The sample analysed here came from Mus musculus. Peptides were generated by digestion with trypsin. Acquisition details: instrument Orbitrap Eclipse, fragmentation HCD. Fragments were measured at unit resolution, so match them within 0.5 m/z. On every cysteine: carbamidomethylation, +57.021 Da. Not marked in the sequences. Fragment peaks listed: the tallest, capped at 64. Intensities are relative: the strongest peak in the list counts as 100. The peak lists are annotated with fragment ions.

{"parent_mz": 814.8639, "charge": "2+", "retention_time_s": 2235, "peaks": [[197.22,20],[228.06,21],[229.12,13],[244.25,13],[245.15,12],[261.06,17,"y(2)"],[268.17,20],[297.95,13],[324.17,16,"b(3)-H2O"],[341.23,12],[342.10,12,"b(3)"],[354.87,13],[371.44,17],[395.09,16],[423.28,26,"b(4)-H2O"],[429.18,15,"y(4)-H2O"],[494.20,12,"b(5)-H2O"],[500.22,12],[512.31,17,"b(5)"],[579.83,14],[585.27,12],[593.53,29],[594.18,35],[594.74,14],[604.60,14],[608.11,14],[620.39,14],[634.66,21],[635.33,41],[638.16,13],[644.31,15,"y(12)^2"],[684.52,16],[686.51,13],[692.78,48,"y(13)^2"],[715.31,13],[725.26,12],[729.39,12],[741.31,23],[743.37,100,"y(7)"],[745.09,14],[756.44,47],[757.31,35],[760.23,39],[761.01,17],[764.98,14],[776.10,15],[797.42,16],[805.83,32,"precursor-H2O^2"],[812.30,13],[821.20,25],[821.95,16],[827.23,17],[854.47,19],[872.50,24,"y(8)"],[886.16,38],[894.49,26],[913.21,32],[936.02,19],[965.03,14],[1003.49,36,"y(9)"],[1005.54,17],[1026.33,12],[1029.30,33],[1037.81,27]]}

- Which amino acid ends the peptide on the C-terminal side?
  Residue: lysine (K).

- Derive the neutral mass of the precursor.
  Neutral mass = 2 × (m/z − 1.00728) = 1627.713 Da.

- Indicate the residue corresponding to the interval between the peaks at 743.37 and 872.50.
  Delta = 129.13; match: glutamate (E) (residue mass 129.04).

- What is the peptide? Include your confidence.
  EDPVANMEPAQGENK (near certain)

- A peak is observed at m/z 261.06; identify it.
  The identity of the m/z 261.06 peak is y(2): the last 2 residues (NK), charge 1+.

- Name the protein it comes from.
  Dynein axonemal assembly factor 10 (Dnaaf10, Q8BGF3), residues 150 to 164 (shared; other genes: 1).

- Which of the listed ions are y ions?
  y2, y7, y8, y9, y12 and y13.